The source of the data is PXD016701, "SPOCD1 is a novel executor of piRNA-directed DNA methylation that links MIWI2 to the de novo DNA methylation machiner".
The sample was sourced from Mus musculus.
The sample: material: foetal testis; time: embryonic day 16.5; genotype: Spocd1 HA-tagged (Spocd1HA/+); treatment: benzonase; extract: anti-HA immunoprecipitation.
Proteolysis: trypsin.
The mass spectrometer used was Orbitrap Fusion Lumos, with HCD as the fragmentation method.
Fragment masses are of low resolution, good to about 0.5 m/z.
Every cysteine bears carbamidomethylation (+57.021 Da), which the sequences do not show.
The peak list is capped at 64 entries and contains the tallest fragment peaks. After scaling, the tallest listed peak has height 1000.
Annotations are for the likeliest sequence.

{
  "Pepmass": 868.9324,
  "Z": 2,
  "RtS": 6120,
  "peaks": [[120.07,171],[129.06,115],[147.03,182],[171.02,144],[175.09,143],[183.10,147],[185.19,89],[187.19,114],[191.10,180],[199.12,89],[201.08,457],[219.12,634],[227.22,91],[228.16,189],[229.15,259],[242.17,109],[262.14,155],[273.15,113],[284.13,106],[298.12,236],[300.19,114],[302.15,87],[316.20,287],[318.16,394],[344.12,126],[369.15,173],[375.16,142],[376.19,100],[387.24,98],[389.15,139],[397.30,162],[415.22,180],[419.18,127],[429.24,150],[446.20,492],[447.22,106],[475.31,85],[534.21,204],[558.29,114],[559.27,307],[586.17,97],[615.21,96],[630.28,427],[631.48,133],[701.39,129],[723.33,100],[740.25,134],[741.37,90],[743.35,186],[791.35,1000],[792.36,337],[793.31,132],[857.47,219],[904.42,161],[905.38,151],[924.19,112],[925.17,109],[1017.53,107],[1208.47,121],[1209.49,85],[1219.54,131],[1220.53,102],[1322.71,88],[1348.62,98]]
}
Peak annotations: y1 +R at 175.09, y2 +S at 262.14, y3 +L at 375.16, y4 +A at 446.20, y5 +I at 559.27, y6 +A at 630.28, y7 +L at 743.35, y8 +N at 857.47, y9 +C at 1017.53, y11 +SD at 1219.54, y12 +E at 1348.62, b2 +FA at 219.12, b3 +V at 318.16, b4 +A at 389.15, b2-H2O at 201.08, b3-H2O at 300.19, a2 at 191.10, y4-NH3 or y8++ at 429.24, y4 iso1 at 447.22, y6 iso1 at 631.48, y11 iso1 at 1220.53
Peptide: FAVAESDCNLAIALSR [very strong]
Modifications: only the fixed ones
Monoisotopic mass: 1735.8563 Da
Precursor mass error: -3.5 ppm
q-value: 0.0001
Organism: Mus musculus